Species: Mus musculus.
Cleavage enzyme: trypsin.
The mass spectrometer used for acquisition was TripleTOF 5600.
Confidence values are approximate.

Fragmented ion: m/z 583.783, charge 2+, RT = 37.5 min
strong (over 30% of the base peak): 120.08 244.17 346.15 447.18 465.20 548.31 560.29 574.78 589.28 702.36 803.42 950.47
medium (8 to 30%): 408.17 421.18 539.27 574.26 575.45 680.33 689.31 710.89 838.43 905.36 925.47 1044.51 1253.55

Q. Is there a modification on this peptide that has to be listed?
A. No modifications to list.

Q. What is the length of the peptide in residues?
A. 10 amino acid residues.

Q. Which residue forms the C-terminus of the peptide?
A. It is lysine (K).

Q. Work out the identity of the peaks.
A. 244.17 [y2 +PK], 589.28 [y5 +ETD], 702.36 [y6 +I], 803.42 [y7 +T], 465.20 [b4], 447.18 [b4-18], 689.31 [b6-18], 574.78 [precursor-18^2], 120.08 [F immonium]

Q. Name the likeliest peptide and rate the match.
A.
1. DTFTIETDPK (confident)